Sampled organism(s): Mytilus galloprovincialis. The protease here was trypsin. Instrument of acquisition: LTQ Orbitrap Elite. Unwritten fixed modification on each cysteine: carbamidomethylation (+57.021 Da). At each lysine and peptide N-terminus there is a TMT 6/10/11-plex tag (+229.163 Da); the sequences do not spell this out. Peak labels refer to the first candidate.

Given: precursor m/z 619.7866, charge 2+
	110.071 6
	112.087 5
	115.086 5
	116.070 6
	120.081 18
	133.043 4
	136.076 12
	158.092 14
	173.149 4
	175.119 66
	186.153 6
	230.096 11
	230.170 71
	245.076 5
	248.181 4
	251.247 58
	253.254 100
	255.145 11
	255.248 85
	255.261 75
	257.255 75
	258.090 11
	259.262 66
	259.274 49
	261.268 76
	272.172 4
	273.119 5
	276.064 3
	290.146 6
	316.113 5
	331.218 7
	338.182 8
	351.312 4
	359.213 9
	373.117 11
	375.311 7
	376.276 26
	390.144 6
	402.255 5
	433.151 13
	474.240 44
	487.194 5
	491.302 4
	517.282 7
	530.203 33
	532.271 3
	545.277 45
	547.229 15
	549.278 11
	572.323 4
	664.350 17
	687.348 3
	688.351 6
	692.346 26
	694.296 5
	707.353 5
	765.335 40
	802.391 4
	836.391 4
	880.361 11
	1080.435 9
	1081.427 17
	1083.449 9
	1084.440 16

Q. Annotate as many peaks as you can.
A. y1 +R at 175.119 | y2 +D at 290.146 | y4 +PC at 547.229 | y5 +F at 694.296 | y6 +A at 765.335 | y7 +D at 880.361 | b1 +E at 359.213 | b2 +D at 474.240 | b3 +A at 545.277 | b4 +F at 692.346 | y1-NH3 at 158.092 | y2-NH3 at 273.119 | y3-NH3 at 433.151 | y4-NH3 at 530.203 | a1 at 331.218 | a3 at 517.282 | a4 at 664.350 | internal-PCD at 373.117 | Imm-R-NH3 at 112.087 | Imm-F at 120.081 | Imm-C(cam) at 133.043 | whole tag at 230.170

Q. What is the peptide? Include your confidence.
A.
#1 EDAFPCDR (high, 99%)

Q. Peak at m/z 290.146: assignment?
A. Ion: y2. m/z: 290.146. Corresponds to the last 2 residues (DR), charge 1+.

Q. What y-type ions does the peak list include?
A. y1, y2, y4, y5, y6 and y7.

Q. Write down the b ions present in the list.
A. b1, b2, b3 and b4.